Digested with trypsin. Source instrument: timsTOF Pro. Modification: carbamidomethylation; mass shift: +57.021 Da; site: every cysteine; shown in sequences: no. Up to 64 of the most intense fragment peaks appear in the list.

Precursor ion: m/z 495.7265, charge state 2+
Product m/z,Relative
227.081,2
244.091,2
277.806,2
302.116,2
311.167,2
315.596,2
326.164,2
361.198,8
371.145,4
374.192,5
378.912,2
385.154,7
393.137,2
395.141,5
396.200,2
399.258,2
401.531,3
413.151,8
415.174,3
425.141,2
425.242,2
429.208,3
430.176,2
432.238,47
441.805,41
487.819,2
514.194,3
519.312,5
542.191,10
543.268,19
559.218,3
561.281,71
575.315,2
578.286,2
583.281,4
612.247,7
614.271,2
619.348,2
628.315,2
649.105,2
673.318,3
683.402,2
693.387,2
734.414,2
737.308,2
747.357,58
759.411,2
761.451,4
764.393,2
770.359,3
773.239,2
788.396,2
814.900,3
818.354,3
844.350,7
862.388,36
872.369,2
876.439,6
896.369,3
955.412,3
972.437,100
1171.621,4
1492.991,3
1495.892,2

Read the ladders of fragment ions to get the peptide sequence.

The precursor's neutral mass is 989.438 Da, given m/z 495.7265 and charge 2+.

Series: y; read from: C-terminus; start: water plus a proton (19.018):
y2 361.198: +342.180 = maybe R + W; order not shown
y3 432.238: +71.040 = A
y4 561.281: +129.043 = E
y5 747.357: +186.076 = W
y6 862.388: +115.031 = D
Beyond the last y ion, up to the whole peptide (MH+): 128.06 = Q

The b series is read from the N-terminus and starts from a proton (1.007):
b2 244.091: +243.084 = maybe D + Q, or E + N, or G + W; order not shown
b3 430.176: +186.085 = W
b4 559.218: +129.042 = E
From the last b ion to the whole peptide (MH+, less water): 413.22 = a gap, left open

What the steps support is QDWEA[342.180 Da]; they leave the rest open.

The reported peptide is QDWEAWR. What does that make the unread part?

342.180: WR, 342.180 by calculation
Peptide mass: 989.436 Da (calculated).

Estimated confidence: 99%
Assigned peaks: y4 = 561.281; y5 = 747.357; y3 = 432.238; y6 = 862.388; y4-H2O = 543.268; b4-NH3 = 542.191; b3-NH3 = 413.151; y2 = 361.198; b5-H2O = 612.247; b4 = 559.218; b2 = 244.091; internal-DW = 302.116; b3 = 430.176